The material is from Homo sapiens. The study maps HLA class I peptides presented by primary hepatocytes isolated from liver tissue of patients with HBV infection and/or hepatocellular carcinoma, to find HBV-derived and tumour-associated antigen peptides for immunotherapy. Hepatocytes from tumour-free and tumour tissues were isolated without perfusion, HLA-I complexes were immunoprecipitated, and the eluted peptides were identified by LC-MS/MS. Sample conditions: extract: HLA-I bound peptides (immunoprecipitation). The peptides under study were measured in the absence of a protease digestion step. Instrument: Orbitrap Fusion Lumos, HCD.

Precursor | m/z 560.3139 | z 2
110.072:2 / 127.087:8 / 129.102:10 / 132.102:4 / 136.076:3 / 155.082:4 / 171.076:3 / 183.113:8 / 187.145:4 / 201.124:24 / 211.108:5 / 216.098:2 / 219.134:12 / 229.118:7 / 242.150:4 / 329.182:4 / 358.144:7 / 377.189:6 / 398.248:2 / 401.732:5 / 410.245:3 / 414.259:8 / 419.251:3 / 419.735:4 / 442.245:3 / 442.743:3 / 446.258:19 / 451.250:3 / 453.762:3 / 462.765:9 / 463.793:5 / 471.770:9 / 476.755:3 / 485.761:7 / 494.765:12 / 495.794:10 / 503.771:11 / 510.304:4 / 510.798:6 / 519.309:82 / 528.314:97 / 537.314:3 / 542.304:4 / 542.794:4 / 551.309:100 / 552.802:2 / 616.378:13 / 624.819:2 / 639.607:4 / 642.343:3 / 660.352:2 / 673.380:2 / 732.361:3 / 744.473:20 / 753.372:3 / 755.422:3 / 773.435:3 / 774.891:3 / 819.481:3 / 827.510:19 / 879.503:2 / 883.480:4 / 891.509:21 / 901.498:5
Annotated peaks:
y1	132.102
a2	201.124
b2-H2O	211.108
internal QS	216.098
y2	219.134
b2	229.118
internal IQ	242.150
y3-H2O	329.182
b3-H2O	358.144
y7-CH4SO 2+	414.259
b7-H2O 2+	442.245
b7-H2O 2+ iso1	442.743
y7 2+	446.258
b7 2+	451.250
y8-CH4SO 2+	463.793
b8-H2O 2+	485.761
b8 2+	494.765
y8 2+	495.794
precursor-CH4SO 2+	528.314
precursor-H2O 2+	551.309
y5	616.378
b5-H2O	642.343
b5	660.352
y6	744.473
b6-H2O	755.422
b6	773.435
y7-CH4SO	827.510
b7-H2O	883.480
y7	891.509
b7	901.498
First choice: EVM(ox)KRIQSL
Confidence: 99%
Chemical formula: C47H86N14O15S | Monoisotopic mass: 1118.6118 Da | Precursor mass error: +1.3 ppm